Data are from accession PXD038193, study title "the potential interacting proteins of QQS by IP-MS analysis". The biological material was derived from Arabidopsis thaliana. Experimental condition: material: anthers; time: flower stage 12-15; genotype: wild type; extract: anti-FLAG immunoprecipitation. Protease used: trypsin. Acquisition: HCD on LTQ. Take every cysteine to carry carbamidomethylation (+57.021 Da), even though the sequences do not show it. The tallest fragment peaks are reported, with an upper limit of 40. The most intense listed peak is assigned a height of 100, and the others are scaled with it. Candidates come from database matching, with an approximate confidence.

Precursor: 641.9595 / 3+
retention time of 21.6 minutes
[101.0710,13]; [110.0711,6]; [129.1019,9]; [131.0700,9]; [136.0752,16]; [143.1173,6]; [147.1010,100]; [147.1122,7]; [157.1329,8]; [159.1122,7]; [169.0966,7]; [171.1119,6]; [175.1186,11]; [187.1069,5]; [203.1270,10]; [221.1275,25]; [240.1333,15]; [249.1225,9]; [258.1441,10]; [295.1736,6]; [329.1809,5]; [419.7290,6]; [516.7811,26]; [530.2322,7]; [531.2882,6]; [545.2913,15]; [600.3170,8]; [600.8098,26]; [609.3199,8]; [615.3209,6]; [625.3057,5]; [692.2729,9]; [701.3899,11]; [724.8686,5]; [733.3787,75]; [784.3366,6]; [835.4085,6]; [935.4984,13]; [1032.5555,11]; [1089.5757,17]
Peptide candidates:
1. VSAVAISSDDSHVCYADK	probable
Mods: only the fixed ones
Precursor error: -5.9 ppm
Explained intensity: 17%
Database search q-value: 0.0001
Peak labels: 147.1122 = y1, 692.2729 = y12^2+, 784.3366 = y14^2+, 187.1069 = b2, 258.1441 = b3, 129.1019 = y1-H2O, 169.0966 = b2-H2O, 240.1333 = b3-H2O, 159.1122 = a2, 110.0711 = imm H, 136.0752 = imm Y